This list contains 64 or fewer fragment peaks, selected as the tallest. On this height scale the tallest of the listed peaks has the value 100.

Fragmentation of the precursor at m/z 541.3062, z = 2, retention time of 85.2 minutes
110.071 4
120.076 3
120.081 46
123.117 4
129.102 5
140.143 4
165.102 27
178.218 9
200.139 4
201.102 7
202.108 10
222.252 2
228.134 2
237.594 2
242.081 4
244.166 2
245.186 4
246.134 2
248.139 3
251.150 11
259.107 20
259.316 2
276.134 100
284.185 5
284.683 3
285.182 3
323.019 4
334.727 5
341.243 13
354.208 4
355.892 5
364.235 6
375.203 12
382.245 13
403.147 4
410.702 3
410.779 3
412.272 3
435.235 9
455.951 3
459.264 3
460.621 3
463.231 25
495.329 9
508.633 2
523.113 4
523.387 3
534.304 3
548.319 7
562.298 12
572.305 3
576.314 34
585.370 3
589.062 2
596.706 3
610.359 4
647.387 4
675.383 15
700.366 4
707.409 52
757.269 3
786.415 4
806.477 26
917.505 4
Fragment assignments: {"110.071": "imm. H", "120.081": "imm. F", "245.186": "y2", "248.139": "a2", "251.150": "internal HL", "259.107": "b2-17", "276.134": "b2", "354.208": "y6^2+", "364.235": "y3-18", "375.203": "b3", "382.245": "y3", "410.702": "b7-17^2+", "463.231": "internal PLDH", "576.314": "internal PLDHL", "610.359": "y5", "700.366": "b6", "707.409": "y6", "806.477": "y7"}
Ranked matches:
#1 QFVPLDHLL - favoured
Neutral mass: 1080.598 Da

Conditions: Species sampled: Homo sapiens. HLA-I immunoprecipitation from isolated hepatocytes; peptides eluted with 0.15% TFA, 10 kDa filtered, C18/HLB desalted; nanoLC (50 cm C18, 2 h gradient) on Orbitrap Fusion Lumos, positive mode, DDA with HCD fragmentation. Recorded for this sample: extract: HLA-I bound peptides (immunoprecipitation). The analysis was done without digesting the sample with a protease. Data were collected with HCD fragmentation on Orbitrap Fusion Lumos.